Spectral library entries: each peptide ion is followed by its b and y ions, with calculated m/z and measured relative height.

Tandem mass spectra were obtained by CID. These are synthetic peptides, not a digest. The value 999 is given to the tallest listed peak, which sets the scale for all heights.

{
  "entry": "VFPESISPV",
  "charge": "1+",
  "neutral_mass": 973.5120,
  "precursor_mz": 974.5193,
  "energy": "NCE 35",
  "m_z": [302.171, 473.239, 502.287, 560.271, 673.356, 728.383, 760.388, 857.440, 875.451],
  "I": [10, 40, 50, 70, 769, 999, 729, 80, 60],
  "annotation": ["y3", "b4", "y5", "b5", "b6", "y7", "b7", "b8", "y8"]
}

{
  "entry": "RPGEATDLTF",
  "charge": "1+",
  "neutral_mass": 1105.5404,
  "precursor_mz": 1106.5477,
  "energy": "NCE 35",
  "m_z": [440.225, 511.262, 612.310, 727.337, 840.421, 941.469, 950.447],
  "I": [60, 10, 40, 999, 50, 160, 50],
  "annotation": ["b4", "b5", "b6", "b7", "b8", "b9", "y9"]
}

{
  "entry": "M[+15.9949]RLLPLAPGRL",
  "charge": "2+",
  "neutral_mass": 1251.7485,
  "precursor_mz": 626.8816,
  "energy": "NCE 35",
  "m_z": [304.144, 417.228, 442.277, 513.314, 530.312, 553.364, 561.334, 723.451, 740.449, 811.486, 836.535, 949.619],
  "I": [44, 22, 222, 244, 222, 44, 999, 577, 44, 422, 200, 289],
  "annotation": ["b2", "b3", "y4", "y5", "b4", "y10 2+", "b10 2+", "y7", "b6", "b7", "y8", "y9"]
}

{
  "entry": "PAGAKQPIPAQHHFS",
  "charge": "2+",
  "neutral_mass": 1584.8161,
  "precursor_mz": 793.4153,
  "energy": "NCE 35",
  "m_z": [226.119, 297.156, 390.177, 425.251, 468.738, 517.264, 527.236, 553.309, 581.294, 598.830, 645.341, 650.362, 655.295, 667.360, 680.860, 709.370, 726.332, 740.894, 744.889, 763.446, 823.385, 860.499, 931.536, 936.469, 1033.521, 1059.595, 1161.580, 1196.653, 1289.675, 1360.712],
  "I": [20, 100, 70, 160, 10, 10, 90, 160, 30, 140, 50, 40, 60, 390, 30, 180, 40, 999, 70, 719, 899, 20, 60, 20, 939, 130, 30, 220, 40, 10],
  "annotation": ["b3", "b4", "y3", "b5", "y8 2+", "y9 2+", "y4", "b6", "y10 2+", "b12 2+", "y11 2+", "b7", "y5", "b13 2+", "y12 2+", "y13 2+", "y6", "b14 2+", "y14 2+", "b8", "y7", "b9", "b10", "y8", "y9", "b11", "y10", "b12", "y11", "y12"]
}

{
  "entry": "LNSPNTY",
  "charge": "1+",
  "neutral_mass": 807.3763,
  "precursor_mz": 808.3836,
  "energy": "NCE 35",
  "m_z": [283.129, 315.166, 397.172, 412.219, 494.225, 526.262, 581.257, 627.310, 695.299],
  "I": [20, 10, 30, 20, 999, 80, 869, 270, 40],
  "annotation": ["y2", "b3", "y3", "b4", "y4", "b5", "y5", "b6", "y6"]
}

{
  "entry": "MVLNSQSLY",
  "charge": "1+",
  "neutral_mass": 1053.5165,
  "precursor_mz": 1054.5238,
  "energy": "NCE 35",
  "m_z": [344.200, 382.197, 458.243, 510.256, 545.275, 597.288, 673.334, 711.331, 760.366, 824.415, 873.450, 923.483],
  "I": [36, 18, 71, 107, 161, 125, 410, 143, 482, 410, 999, 36],
  "annotation": ["b3", "y3", "b4", "y4", "b5", "y5", "b6", "y6", "b7", "y7", "b8", "y8"]
}

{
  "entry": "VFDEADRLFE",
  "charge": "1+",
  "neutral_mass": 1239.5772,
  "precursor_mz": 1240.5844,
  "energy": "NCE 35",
  "m_z": [491.214, 564.314, 677.278, 679.341, 750.378, 833.379, 879.421, 946.463, 994.448, 1093.531, 1141.516],
  "I": [20, 549, 20, 30, 340, 200, 999, 70, 80, 250, 30],
  "annotation": ["b4", "y4", "b6", "y5", "y6", "b7", "y7", "b8", "y8", "b9", "y9"]
}

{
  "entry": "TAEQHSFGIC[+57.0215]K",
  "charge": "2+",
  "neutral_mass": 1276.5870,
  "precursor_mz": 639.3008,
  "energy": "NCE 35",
  "m_z": [284.130, 302.135, 307.143, 312.662, 401.180, 420.228, 424.708, 429.691, 430.193, 477.249, 486.233, 488.737, 553.258, 566.248, 567.252, 588.777, 624.317, 654.284, 711.349, 801.353, 848.408, 858.374, 971.458, 976.467, 1105.510, 1131.489],
  "I": [60, 120, 430, 10, 30, 70, 50, 20, 110, 400, 20, 130, 589, 90, 350, 330, 420, 130, 999, 170, 949, 150, 589, 290, 200, 270],
  "annotation": ["b5 2+", "b3", "y2", "y5 2+", "b7 2+", "y3", "y7 2+", "b8 2+", "b4", "y4", "b9 2+", "y8 2+", "y9 2+", "b10 2+", "b5", "y10 2+", "y5", "b6", "y6", "b7", "y7", "b8", "b9", "y8", "y9", "b10"]
}

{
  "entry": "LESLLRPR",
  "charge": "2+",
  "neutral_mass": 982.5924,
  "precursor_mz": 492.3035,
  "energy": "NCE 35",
  "m_z": [175.119, 243.134, 271.182, 272.172, 327.724, 330.166, 371.240, 405.248, 428.273, 435.761, 443.250, 541.357, 654.441, 712.435, 741.473, 809.488, 870.516],
  "I": [50, 90, 20, 140, 50, 60, 999, 20, 70, 140, 30, 70, 30, 130, 110, 50, 10],
  "annotation": ["y1", "b2", "y4 2+", "y2", "y5 2+", "b3", "y6 2+", "b7 2+", "y3", "y7 2+", "b4", "y4", "y5", "b6", "y6", "b7", "y7"]
}

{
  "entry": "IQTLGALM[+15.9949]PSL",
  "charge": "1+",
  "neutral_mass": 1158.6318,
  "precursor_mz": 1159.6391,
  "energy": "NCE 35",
  "m_z": [456.282, 463.222, 576.306, 584.340, 647.343, 697.424, 704.365, 817.449, 844.460, 918.496, 941.512, 1028.544],
  "I": [30, 160, 40, 30, 20, 90, 160, 100, 999, 150, 30, 100],
  "annotation": ["b4", "y4", "y5", "b6", "y6", "b7", "y7", "y8", "b8", "y9", "b9", "b10"]
}

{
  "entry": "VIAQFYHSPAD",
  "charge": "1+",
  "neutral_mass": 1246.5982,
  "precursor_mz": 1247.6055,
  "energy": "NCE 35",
  "m_z": [526.226, 559.324, 689.289, 722.387, 836.357, 859.446, 946.478, 964.416, 1035.453, 1043.531, 1114.568],
  "I": [60, 10, 20, 20, 40, 270, 999, 20, 70, 20, 140],
  "annotation": ["y5", "b5", "y6", "b6", "y7", "b7", "b8", "y8", "y9", "b9", "b10"]
}

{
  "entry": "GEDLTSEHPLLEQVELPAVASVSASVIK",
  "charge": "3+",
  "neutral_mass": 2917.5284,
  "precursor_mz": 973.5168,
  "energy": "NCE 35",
  "m_z": [359.265, 431.256, 446.297, 516.230, 517.334, 564.835, 604.366, 621.377, 703.435, 725.346, 774.881, 790.467, 799.462, 839.402, 861.504, 863.983, 869.364, 895.944, 944.470, 960.572, 979.989, 1025.593, 1029.523, 1031.609, 1065.042, 1079.500, 1094.123, 1108.558, 1128.662, 1158.644, 1192.584, 1202.160, 1237.126, 1241.746, 1252.684, 1280.642, 1321.627, 1330.177, 1370.789, 1386.719, 1449.686, 1469.857, 1548.754, 1677.797, 1790.881],
  "I": [20, 170, 50, 10, 60, 190, 110, 50, 90, 40, 110, 250, 20, 280, 280, 30, 30, 809, 50, 110, 10, 20, 240, 70, 240, 20, 20, 120, 999, 100, 80, 120, 90, 90, 20, 60, 60, 40, 90, 70, 20, 10, 20, 20, 80],
  "annotation": ["y3", "y9 2+", "y4", "b5", "y5", "y12 2+", "y6", "y13 2+", "y7", "b13 2+", "b14 2+", "y8", "y16 2+", "b15 2+", "y9", "y17 2+", "b8", "b16 2+", "b17 2+", "y10", "b18 2+", "y20 2+", "b19 2+", "y11", "b20 2+", "b10", "y21 2+", "b21 2+", "y12", "y22 2+", "b11", "y23 2+", "b24 2+", "y13", "y24 2+", "b25 2+", "b12", "b26 2+", "y14", "b27 2+", "b13", "y15", "b14", "b15", "b16"]
}